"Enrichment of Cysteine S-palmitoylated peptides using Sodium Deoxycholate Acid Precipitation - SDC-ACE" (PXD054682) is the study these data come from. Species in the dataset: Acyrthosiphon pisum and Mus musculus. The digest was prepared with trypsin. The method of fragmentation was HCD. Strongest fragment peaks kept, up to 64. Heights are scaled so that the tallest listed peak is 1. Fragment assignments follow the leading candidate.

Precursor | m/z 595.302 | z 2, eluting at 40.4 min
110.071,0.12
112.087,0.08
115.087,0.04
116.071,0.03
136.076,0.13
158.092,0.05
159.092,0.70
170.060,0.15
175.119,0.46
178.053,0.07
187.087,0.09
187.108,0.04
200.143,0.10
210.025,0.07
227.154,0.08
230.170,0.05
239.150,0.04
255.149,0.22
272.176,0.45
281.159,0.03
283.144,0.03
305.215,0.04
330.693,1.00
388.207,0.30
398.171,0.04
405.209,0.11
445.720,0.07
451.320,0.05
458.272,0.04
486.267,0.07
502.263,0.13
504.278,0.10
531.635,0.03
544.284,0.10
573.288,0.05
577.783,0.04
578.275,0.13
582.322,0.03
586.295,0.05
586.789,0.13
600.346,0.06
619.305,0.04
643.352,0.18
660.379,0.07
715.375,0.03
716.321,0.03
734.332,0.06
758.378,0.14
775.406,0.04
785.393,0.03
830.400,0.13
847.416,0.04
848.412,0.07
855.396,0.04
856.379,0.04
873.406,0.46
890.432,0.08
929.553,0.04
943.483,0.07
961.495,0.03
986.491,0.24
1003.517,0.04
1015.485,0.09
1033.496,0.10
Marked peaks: 112.087 [immonium R-NH3] | 158.092 [y1-NH3] | 159.092 [immonium W] | 175.119 [y1] | 272.176 [a2] | 281.159 [y4^2+] | 330.693 [y5^2+] | 388.207 [y6^2+] | 405.209 [y3] | 445.720 [y7^2+] | 486.267 [internal VRTE] | 502.263 [y8^2+] | 544.284 [y4-NH3] | 586.295 [precursor-H2O^2+] | 586.789 [precursor-NH3^2+] | 643.352 [y5-NH3] | 660.379 [y5] | 758.378 [y6-NH3] | 775.406 [y6] | 785.393 [b6] | 873.406 [y7-NH3] | 890.432 [y7] | 986.491 [y8-NH3] | 1003.517 [y8] | 1015.485 [b8]
Proposed peptides:
1) WIDDVRTER (0.99)
Modified residues: none; Intensity explained: 66%; Observed mass: 1188.589 Da